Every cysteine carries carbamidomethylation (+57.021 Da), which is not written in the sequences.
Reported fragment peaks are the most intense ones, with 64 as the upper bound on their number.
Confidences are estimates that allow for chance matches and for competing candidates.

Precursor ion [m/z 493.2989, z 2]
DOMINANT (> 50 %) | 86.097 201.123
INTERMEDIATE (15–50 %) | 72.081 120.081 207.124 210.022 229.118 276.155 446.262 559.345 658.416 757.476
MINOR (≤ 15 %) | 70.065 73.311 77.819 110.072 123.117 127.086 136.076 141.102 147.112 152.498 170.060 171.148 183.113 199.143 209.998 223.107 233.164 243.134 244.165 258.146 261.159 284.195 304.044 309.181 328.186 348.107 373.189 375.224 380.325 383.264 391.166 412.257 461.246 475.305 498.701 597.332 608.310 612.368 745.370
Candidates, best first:
  DLVVLAVEK | almost certain
PTMs: none
Calculated monoisotopic mass: 984.5855 Da
Explained intensity: 57%
Bond coverage: 7 of 8
Neutral mass: 984.583 Da
Stretches of unproven order: D1-L2
Assignments: 72.08 immonium V, 86.10 immonium L/I, 147.11 y1, 171.15 int VV-CO, 199.14 int VV, 201.12 a2, 229.12 b2, 258.15 y2-H2O, 276.16 y2, 284.20 int VLA, 328.19 b3, 375.22 y3, 383.26 int VVLA, 446.26 y4, 559.35 y5, 658.42 y6, 757.48 y7

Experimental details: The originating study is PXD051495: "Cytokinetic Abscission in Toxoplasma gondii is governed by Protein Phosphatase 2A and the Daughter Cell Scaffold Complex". The origin of the sample is Toxoplasma gondii. The study characterizes a predicted protein phosphatase 2A complex (PP2A-2) and Daughter Cell Scaffold proteins needed for cytokinetic abscission in Toxoplasma gondii tachyzoites. Co-immunoprecipitation of epitope-tagged PP2A-A2 (myc) and PP2A-C2 (Ty) from conditional knockdown strains, with the parental DiCre strain as control, was analysed by mass spectrometry to find interacting partners, in one biological replicate; the soluble input fraction was also analysed. Enzyme used for proteolysis: trypsin. Measured on Q Exactive HF.